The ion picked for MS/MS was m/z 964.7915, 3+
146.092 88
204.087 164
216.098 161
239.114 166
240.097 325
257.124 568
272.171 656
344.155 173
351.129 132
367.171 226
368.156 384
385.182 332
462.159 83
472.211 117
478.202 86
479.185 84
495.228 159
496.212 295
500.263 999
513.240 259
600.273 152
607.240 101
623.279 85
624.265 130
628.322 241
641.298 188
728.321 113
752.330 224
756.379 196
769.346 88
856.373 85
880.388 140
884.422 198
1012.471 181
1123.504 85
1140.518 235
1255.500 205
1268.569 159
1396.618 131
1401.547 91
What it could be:
- KSQQQQQQQQQQQQQQQQQPMPR - 60%
Fragment assignments: y2 = 272.17 | int SQQ = 344.16 | int QQQ = 385.18 | int SQQQ = 472.21 | y4 = 500.26 | int QQQQ = 513.24 | y5 = 628.32 | y6 = 756.38

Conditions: Species sampled: Homo sapiens. Conditions of this sample: clinical group: histologically normal; time: adult; material: CD8+ T cells; extract: basic reversed-phase peptide fractionation; method: basic reversed-phase fractionation, LTQ Orbitrap Elite; fraction: 12. The spectra were recorded with HCD fragmentation.